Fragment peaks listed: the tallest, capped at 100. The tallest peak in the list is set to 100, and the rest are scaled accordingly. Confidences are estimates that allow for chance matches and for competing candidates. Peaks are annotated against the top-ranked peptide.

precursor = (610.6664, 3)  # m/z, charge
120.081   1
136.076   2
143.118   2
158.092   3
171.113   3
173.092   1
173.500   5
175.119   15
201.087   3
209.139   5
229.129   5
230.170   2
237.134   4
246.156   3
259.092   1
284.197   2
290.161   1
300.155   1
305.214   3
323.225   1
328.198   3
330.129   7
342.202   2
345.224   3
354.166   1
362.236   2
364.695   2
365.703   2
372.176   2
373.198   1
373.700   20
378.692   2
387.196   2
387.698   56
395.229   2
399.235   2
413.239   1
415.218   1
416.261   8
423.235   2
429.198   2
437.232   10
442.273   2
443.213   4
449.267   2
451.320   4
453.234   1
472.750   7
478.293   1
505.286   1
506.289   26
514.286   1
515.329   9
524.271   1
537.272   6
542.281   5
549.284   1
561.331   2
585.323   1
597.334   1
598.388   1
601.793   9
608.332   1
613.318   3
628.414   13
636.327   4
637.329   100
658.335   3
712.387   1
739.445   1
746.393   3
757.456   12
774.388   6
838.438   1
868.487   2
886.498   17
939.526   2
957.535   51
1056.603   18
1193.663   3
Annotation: 175.119 -> y1 +R, 246.156 -> y2 +A, 345.224 -> y3 +V, 416.261 -> y4 +A, 515.329 -> y5 +V, 628.414 -> y6 +L, 757.456 -> y7 +E, 886.498 -> y8 +E, 957.535 -> y9 +A, 1056.603 -> y10 +V, 1193.663 -> y11 +H, 597.334 -> y11++, 362.236 -> b1 +[+304.2071]-G, 449.267 -> b2 +S, 506.289 -> b3 +G, 637.329 -> b4 +M, 774.388 -> b5 +H, 387.698 -> b5++, 437.232 -> b6++ +V, 472.750 -> b7++ +A, 537.272 -> b8++ +E, 601.793 -> b9++ +E, 658.335 -> b10++ +L, 158.092 -> y1-NH3, 229.129 -> y2-NH3, 328.198 -> y3-NH3, 399.235 -> y4-NH3, 739.445 -> y7-H2O, 868.487 -> y8-H2O, 939.526 -> y9-H2O, 378.692 -> b5-H2O++, 478.293 -> a3, 746.393 -> a5, 143.118 -> internal VA-CO, 171.113 -> internal VA, 173.092 -> internal AE-CO, 201.087 -> internal AE, 209.139 -> internal HV-CO, 237.134 -> internal HV, 259.092 -> internal EE, 284.197 -> internal LVA, 300.155 -> internal VAE, 330.129 -> internal AEE, 342.202 -> internal ELV, 354.166 -> internal EEL-H2O, 372.176 -> internal EEL, 413.239 -> internal ELVA, 429.198 -> internal VAEE, 443.213 -> internal AEEL, 305.214 -> tag ion
Best hit: [+304.2071]-GSGMHVAEELVAVAR (0.99)
Molecular formula: C72[13C]7H133N21[15N]2O24S | Monoisotopic mass: 1828.9790 Da | Bond coverage: 14 of 14 | Protein: Protein phosphatase 1F (Ppm1f, Q9WVR7) | Position in protein: 380-394 | Residues the ladder does not order: none

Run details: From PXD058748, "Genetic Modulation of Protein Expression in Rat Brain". Sample organism: Rattus norvegicus. Sample details: material: whole brain. The digestion used trypsin. Instrument and fragmentation method: Orbitrap Fusion, HCD.